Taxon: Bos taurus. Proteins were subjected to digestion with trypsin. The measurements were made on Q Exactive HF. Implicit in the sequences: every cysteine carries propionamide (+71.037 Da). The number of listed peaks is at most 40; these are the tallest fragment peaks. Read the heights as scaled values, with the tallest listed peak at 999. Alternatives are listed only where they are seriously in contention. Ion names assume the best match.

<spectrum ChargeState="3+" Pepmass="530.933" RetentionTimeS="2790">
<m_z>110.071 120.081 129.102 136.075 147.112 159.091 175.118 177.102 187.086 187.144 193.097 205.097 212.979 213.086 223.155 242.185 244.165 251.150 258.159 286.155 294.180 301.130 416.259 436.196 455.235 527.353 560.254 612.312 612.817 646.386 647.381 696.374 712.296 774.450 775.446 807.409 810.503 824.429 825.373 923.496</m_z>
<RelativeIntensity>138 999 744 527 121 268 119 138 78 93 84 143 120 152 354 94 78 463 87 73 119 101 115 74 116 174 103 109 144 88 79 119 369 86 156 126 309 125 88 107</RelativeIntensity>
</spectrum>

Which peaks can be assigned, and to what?
147.11 → y1 +K
455.24 → y4 +HNG
696.37 → y6 +LQ
824.43 → y7 +Q
923.50 → y8 +V
612.31 → y11²⁺ +GGW
205.10 → b2 +FG
129.10 → y1-H2O
807.41 → y7-NH3
187.09 → b2-H2O
177.10 → a2
258.16 → int WV-CO
286.16 → int WV
301.13 → int GGW
110.07 → immonium H
120.08 → immonium F
136.08 → immonium Y
159.09 → immonium W
612.82 → y11²⁺ M+1

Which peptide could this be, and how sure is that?
FGYGGWVQLQHNGK - 99%